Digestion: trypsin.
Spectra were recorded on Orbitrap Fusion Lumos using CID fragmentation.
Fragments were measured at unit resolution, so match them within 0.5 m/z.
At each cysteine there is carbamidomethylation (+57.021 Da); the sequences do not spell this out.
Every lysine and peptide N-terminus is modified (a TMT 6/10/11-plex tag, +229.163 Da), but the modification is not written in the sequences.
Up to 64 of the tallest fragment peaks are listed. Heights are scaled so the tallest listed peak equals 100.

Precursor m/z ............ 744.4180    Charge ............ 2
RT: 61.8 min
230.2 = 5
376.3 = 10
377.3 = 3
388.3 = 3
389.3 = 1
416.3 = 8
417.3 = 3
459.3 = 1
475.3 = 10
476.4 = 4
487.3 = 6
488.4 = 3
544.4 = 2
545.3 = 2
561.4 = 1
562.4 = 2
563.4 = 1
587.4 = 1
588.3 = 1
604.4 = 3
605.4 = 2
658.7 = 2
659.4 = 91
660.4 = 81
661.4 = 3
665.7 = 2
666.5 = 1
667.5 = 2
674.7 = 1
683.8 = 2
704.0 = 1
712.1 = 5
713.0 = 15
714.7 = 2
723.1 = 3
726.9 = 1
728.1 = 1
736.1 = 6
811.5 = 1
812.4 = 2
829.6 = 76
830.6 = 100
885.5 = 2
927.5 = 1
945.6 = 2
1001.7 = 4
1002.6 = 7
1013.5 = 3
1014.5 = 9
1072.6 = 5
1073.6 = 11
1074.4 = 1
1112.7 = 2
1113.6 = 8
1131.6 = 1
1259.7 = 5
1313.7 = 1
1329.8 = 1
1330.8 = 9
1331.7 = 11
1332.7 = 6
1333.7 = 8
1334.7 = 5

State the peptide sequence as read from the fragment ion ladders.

Since the precursor at m/z 744.4180 has charge 2+, its neutral mass is 1486.821 Da.

From a start of water plus a proton (19.018), the y ions read from the C-terminal end:
y1 376.3: +357.3 = K(+229.16)
y2 475.3: +99.0 = V
y3 604.4: +129.1 = E
y5 829.6: +225.2 = tentatively P + Q, order unknown
y7 1001.7: +172.1 = tentatively A + T, or D + G, order unknown
y8 1072.6: +70.9 = A
Taking the last y ion from MH+ leaves 415.2 = W with the terminal +229.16

b series from the N-terminal end, starting value H+ (1.007):
b1 416.3: +415.3 = W with the terminal +229.16
b2 487.3: +71.0 = A
b3 544.4: +57.1 = G
b4 659.4: +115.0 = D
b ion 1013.5: +354.1 = residues left unassigned
b ion 1112.7: +99.2 = V
MH+ less water exceeds the last b ion by 357.1, corresponding to K(+229.16)

Reading, N- to C-terminus: WAGD<gap 225.2>EVK (unresolved stretches are given as masses).

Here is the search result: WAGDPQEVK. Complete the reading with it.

PQ weighs 225.111, for the gap of 225.2.
Whole peptide: calculated 1486.819 Da, measured 1486.821.

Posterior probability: 0.99
Ions assigned: 376.3 (y_1), 377.3 (y_1 M+1), 388.3 (a_1), 416.3 (b_1), 417.3 (b_1 M+1), 475.3 (y_2), 476.4 (y_2 M+1), 487.3 (b_2), 544.4 (b_3), 604.4 (y_3), 659.4 (b_4), 829.6 (y_5), 1001.7 (y_7), 1013.5 (b_7), 1072.6 (y_8), 1112.7 (b_8)